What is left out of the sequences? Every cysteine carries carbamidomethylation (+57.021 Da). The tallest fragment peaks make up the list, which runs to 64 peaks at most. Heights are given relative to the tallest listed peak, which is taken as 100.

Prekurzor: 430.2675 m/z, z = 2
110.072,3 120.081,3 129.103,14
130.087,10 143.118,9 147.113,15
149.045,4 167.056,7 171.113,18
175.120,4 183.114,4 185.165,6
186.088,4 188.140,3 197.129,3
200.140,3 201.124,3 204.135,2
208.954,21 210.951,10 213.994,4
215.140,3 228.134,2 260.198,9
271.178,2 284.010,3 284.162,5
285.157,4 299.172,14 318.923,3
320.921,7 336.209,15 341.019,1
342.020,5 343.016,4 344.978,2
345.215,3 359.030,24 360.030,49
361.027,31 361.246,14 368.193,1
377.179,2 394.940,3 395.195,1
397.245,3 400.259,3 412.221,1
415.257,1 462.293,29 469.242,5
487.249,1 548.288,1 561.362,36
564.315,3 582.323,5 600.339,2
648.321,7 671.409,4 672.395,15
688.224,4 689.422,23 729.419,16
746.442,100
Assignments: 147.11 [y1 +K], 260.20 [y2 +I], 361.25 [y3 +T], 462.29 [y4 +T], 561.36 [y5 +V], 689.42 [y6 +Q], 345.22 [y6^2+], 746.44 [y7 +G], 171.11 [b2 +LG], 299.17 [b3 +Q], 600.34 [b6 +VTT], 129.10 [y1-H2O], 130.09 [y1-NH3], 671.41 [y6-H2O], 672.40 [y6-NH3], 336.21 [y6-H2O^2+], 729.42 [y7-NH3], 582.32 [b6-H2O], 143.12 [a2], 271.18 [a3], 183.11 [int VT-H2O], 186.09 [int GQ], 197.13 [int TI-H2O], 200.14 [int QV-CO], 201.12 [int VT], 215.14 [int TI], 228.13 [int QV], 285.16 [int GQV], 415.26 [int VTTI]
Interpretation: LGQVTTIK
Est. probability: 99%
Competing matches: nothing close
Mods: none; Error: +3.5 ppm; Matched intensity: 62%; Bonds covered: 7 of 7; Species: Homo sapiens; Observed mass: 858.520 Da

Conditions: The sample derives from Homo sapiens. Fragmentation technique: HCD.